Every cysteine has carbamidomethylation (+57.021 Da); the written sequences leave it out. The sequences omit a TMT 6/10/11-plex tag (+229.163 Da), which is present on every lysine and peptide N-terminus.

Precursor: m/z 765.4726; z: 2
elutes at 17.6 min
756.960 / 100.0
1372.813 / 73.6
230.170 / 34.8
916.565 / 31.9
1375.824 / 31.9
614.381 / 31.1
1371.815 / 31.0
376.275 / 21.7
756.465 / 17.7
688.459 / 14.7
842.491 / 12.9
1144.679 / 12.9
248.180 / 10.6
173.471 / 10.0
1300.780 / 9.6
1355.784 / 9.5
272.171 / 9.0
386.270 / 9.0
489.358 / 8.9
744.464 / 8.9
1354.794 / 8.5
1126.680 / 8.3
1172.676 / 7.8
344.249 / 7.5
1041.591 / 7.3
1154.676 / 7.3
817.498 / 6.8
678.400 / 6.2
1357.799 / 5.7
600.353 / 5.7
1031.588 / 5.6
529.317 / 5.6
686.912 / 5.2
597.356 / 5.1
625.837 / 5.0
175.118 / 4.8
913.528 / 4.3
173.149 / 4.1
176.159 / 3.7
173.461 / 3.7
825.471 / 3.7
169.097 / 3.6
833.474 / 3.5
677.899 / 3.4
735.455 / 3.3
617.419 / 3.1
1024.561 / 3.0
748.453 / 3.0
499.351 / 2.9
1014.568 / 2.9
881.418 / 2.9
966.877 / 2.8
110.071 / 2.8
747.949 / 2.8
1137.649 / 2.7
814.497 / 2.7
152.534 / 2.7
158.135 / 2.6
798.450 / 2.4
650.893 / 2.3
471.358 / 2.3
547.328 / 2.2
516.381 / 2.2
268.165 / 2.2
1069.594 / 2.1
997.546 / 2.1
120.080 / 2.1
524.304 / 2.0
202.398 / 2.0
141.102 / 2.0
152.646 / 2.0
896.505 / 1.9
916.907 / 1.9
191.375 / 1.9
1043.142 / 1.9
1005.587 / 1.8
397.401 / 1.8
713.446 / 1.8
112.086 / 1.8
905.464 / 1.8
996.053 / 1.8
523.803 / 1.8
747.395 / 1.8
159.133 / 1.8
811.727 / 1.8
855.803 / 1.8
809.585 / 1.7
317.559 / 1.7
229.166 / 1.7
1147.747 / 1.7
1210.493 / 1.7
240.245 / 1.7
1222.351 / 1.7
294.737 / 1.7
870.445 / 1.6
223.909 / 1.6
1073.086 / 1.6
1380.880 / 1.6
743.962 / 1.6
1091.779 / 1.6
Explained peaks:
  756.960 p-NH3++
  230.170 intact tag
  916.565 y6
  614.381 b3
  376.275 y1
  756.465 p-H2O++
  688.459 y4
  842.491 b5
  1144.679 y8
  386.270 b1
  489.358 y2
  1126.680 y8-H2O
  1041.591 b7
  1154.676 b8
  817.498 y5
  1031.588 y7
  597.356 b3-NH3
  913.528 b6
  825.471 b5-NH3
  617.419 y3
  1024.561 b7-NH3
  499.351 b2
  1014.568 y7-NH3
  1137.649 b8-NH3
  814.497 a5
  471.358 a2
  896.505 b6-NH3
  713.446 b4
  112.086 Imm-R-NH3
Match: RLDVEAQLK - 99%
Mass error: -2.4 ppm; Explained intensity: 50%; Bonds covered: 8 of 8; Protein: Acetyltransferase-like protein (CTHT_0049340, G0SB91); Position in protein: 208-216; Taxon: Chaetomium thermophilum; Neutral mass: 1528.931 Da; Order not fixed by the main ion series: none

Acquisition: The biological source of the sample is Thermochaetoides thermophila. Peptides were produced with trypsin as the protease. Fragmentation was carried out by HCD, with Q Exactive Plus as the instrument.